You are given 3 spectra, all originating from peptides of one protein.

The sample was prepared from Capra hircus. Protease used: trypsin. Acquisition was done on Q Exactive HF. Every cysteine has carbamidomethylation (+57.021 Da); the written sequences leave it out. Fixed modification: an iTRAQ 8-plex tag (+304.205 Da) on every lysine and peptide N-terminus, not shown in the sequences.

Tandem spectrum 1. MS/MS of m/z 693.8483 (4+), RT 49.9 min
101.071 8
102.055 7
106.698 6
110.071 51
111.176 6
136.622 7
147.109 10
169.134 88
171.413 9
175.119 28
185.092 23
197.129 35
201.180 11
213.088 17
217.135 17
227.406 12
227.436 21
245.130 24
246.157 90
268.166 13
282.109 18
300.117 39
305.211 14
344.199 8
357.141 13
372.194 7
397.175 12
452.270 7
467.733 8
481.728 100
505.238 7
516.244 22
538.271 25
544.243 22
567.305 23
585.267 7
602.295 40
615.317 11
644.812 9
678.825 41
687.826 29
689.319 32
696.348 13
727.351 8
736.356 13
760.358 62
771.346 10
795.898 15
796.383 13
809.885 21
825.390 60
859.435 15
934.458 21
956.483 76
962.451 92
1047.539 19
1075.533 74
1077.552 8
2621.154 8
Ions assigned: y1 +R = 175.119 | y2 +A = 246.157 | y5 +SGD = 505.238 | y6 +P = 602.295 | y7 +S = 689.319 | y8 +A = 760.358 | y9 +V = 859.435 | y10 +P = 956.483 | b2 +FN[Deamidated] = 567.305 | b3 +E = 696.348 | b4 +E = 825.390 | b5 +H = 962.451 | b5(2+) = 481.728 | b6 +I = 1075.533 | b6(2+) = 538.271 | b9(2+) +PDS = 687.826 | b10(2+) +P = 736.356 | b11(2+) +F = 809.885 | y6-NH3 = 585.267 | b9-H2O(2+) = 678.825 | b10-H2O(2+) = 727.351 | b17-NH3(2+) = 1077.552 | a5 = 934.458 | a6 = 1047.539 | int VP-CO = 169.134 | int SP = 185.092 | int VP = 197.129 | int PD = 213.088 | int PF-CO = 217.135 | int PF = 245.130 | int PVA = 268.166 | int PDS-H2O = 282.109 | int PDS = 300.117 | int PFV = 344.199 | int PSGD = 357.141 | int PDSPF = 544.243 | imm E = 102.055 | imm H = 110.071 | whole tag = 305.211
Peptide call: FN[Deamidated]EEHIPDSPFVVPVASPSGDAR
Confidence: almost certain, 98%

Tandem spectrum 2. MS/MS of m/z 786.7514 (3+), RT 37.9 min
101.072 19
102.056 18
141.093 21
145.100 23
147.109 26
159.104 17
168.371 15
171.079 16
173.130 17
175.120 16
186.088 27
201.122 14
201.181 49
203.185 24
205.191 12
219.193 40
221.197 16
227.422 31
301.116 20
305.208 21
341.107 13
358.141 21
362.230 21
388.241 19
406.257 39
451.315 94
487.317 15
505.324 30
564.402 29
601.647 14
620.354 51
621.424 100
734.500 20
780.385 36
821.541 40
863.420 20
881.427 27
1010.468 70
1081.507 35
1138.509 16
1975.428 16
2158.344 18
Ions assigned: y1 +K = 451.315 | y2 +I = 564.402 | y3 +G = 621.424 | y4 +I = 734.500 | y5 +S = 821.541 | b1 +T = 406.257 | b2 +V = 505.324 | b3 +D = 620.354 | b4 +C = 780.385 | b5 +T = 881.427 | b6 +E = 1010.468 | b7 +A = 1081.507 | b8 +G = 1138.509 | b2-H2O = 487.317 | b5-H2O = 863.420 | int GQ = 186.088 | int SI = 201.122 | imm Q = 101.072 | imm E = 102.056 | whole tag = 305.208
Peptide call: TVDCTEAGQGDVSIGIK
Confidence: almost certain, 99%

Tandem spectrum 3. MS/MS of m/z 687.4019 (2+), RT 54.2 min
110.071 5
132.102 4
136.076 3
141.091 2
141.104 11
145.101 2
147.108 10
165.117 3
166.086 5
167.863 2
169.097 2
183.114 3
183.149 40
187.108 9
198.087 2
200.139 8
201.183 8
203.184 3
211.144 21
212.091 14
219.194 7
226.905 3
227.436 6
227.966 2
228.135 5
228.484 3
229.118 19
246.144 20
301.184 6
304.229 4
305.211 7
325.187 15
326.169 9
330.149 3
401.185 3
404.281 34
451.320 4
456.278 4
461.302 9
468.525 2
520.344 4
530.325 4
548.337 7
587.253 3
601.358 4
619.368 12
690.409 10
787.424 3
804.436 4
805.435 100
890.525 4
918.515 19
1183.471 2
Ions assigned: y1 +I = 132.102 | y2 +N = 246.144 | y4 +PI = 456.278 | b1 +V = 404.281 | b2 +G = 461.302 | b3 +S = 548.337 | b4 +A = 619.368 | b5 +A = 690.409 | b6 +D = 805.435 | b7 +I = 918.515 | y2-H2O = 228.135 | y2-NH3 = 229.118 | b3-H2O = 530.325 | b4-H2O = 601.358 | b6-H2O = 787.424 | a3 = 520.344 | a7 = 890.525 | int IP-CO = 183.149 | int IP = 211.144 | int PIN = 325.187 | int DIP = 326.169 | whole tag = 305.211
Peptide call: VGSAADIPINI
Confidence: almost certain, 99%

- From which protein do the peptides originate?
  Filamin A (FLNA, A0A452E7C9).